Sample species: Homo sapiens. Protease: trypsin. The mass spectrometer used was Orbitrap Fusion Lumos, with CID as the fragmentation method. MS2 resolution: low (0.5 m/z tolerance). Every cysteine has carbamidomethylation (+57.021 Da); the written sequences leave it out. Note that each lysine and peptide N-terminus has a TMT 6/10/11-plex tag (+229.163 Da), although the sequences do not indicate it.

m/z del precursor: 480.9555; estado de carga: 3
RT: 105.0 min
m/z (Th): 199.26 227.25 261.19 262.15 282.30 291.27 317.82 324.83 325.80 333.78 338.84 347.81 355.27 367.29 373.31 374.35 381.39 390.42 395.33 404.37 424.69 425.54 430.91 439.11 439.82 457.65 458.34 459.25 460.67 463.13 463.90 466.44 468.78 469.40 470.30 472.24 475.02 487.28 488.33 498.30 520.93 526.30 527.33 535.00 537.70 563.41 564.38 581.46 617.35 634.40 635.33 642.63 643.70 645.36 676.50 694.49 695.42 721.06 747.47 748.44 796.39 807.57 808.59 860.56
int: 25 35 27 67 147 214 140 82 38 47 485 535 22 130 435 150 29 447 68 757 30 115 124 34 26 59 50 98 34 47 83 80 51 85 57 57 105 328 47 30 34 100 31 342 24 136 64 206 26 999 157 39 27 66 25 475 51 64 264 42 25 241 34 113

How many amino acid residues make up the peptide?
A total of 10 residues.

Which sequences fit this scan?
HITLIFNPTR, 99%

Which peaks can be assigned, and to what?
291.27 b3²⁺ | 317.82 y5²⁺ | 347.81 b4²⁺ | 355.27 y3-H2O | 367.29 b1 | 373.31 y3 | 404.37 b5²⁺ | 430.91 y7²⁺ | 475.02 precursor-H2O³⁺ | 487.28 y4 | 488.33 y4 13C | 535.00 b7²⁺ | 563.41 b3-H2O | 564.38 b3-H2O 13C | 581.46 b3 | 634.40 y5 | 635.33 y5 13C | 676.50 b4-H2O | 694.49 b4 | 695.42 b4 13C | 747.47 y6 | 748.44 y6 13C | 807.57 b5 | 808.59 b5 13C | 860.56 y7

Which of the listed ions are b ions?
b1, b3, b4, b5 and b7.

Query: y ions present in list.
y3, y4, y5, y6 and y7.